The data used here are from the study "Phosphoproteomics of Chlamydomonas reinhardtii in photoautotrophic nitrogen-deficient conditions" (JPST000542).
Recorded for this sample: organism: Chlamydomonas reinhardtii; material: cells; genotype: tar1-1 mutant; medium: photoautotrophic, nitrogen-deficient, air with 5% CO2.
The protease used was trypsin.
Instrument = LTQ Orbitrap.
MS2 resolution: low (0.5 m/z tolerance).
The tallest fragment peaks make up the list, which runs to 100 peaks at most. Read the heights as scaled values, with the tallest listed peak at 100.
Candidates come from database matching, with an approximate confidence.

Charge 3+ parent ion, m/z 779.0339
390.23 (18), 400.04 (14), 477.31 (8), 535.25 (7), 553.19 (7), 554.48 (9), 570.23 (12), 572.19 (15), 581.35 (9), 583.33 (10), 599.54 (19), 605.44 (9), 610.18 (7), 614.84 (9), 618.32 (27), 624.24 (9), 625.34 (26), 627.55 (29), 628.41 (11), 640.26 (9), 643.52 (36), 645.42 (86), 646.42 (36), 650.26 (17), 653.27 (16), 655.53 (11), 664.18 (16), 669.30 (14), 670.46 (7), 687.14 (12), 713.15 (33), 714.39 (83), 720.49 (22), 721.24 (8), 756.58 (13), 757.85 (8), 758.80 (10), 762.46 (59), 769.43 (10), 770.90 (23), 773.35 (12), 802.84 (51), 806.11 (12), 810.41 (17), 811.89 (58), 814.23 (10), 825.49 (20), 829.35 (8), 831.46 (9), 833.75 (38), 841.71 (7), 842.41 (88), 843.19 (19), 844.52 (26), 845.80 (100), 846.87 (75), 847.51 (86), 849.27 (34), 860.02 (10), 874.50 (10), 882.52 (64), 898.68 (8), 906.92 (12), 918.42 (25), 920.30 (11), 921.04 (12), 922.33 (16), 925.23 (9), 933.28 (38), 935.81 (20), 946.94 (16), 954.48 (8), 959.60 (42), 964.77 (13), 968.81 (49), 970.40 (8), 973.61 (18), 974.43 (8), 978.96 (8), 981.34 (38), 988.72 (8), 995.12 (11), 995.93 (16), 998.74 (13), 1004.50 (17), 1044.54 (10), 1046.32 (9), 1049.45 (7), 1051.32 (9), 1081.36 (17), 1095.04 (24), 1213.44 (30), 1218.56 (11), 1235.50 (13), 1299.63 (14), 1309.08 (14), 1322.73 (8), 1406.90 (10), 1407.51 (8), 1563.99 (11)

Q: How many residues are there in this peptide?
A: Its length is 25 residues.

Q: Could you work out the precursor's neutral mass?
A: 2334.080 Da, obtained as 3 × (m/z − 1.00728).

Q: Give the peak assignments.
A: 390.23 y4 | 477.31 y5 +S | 645.42 y7 +PA | 844.52 y9 +AQ | 959.60 y10 +D | 882.52 y18^2 | 933.28 y19^2 +T | 968.81 y20^2 +A | 714.39 b9 | 842.41 b10 +K | 973.61 b21^2 | 1095.04 b24^2 +SGV | 762.46 y16-H3PO4^2 | 833.75 y18-H3PO4^2 | 825.49 b10-NH3 | 921.04 b20-H2O^2 | 1046.32 b24-H3PO4^2 | 845.80 b18^2 or b19-H3PO4^2 | 646.42 y7+i

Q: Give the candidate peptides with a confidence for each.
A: DAAAAATAAKPAAS[+79.9663]QDAQPASSGVK (99%)

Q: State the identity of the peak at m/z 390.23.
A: mz=390.23; ion=y4; description=the last 4 residues (SGVK), charge 1+

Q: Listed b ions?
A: b9, b10, b21 and b24.

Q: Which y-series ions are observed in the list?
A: y4, y5, y7, y9, y10, y18, y19 and y20.

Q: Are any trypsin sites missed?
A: None.